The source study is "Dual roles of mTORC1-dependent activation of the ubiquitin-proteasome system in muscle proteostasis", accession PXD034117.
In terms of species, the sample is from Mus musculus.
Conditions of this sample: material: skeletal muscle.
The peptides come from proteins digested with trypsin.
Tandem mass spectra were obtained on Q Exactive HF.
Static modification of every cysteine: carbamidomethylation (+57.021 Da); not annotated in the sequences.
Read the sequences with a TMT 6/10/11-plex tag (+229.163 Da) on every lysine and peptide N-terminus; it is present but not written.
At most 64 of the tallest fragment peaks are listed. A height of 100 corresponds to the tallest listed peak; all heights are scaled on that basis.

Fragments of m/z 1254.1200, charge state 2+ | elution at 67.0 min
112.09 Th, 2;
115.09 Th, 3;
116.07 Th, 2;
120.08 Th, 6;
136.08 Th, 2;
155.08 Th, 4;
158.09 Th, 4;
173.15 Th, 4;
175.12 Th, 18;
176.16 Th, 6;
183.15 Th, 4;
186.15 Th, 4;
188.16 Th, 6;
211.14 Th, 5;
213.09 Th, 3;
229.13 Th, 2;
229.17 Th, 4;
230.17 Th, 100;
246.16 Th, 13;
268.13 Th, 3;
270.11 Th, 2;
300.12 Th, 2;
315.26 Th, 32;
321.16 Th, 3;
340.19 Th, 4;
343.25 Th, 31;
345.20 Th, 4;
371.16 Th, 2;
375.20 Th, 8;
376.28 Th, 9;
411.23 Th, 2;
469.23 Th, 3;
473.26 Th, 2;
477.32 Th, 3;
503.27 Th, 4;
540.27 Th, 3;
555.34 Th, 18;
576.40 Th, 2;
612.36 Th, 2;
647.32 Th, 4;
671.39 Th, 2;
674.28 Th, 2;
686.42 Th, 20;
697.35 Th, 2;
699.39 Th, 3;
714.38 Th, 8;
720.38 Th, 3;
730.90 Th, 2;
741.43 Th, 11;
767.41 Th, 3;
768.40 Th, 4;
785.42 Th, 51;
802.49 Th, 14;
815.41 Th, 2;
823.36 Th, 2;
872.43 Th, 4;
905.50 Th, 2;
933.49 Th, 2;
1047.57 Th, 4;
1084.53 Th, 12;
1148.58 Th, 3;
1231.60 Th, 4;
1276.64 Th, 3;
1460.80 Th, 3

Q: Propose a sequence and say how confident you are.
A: LPDGSSFTNQFPSDAPLEEAR
Probability correct: 99%

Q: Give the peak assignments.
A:
ion	m/z
tag ion	230.17
y7	785.42
a1	315.26
b1	343.25
b3	555.34
y1	175.12
y2	246.16
y10	1084.53
y6	714.38
y3	375.20
immonium F	120.08
internal-PL	211.14
y11	1231.60
internal-PL-CO	183.15
internal-PLE	340.19
y1-NH3	158.09
internal-PLEEA	540.27
b5	699.39
internal-PLEE	469.23
b10	1276.64
y7-H2O	767.41
b9	1148.58
internal-PD	213.09
internal-PSDA	371.16
internal-PSD	300.12
a7	905.50
y6-NH3	697.35
b7	933.49
internal-PDG	270.11
b4	612.36
immonium R-NH3	112.09
y2-NH3	229.13
internal-APLE	411.23
a5	671.39

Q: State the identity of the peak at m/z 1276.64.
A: Identity of m/z 1276.64: b10 - the first 10 residues (LPDGSSFTNQ), charge 1+.

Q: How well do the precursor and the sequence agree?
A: m/z (calc) = 1254.1162; error = +3.0 ppm.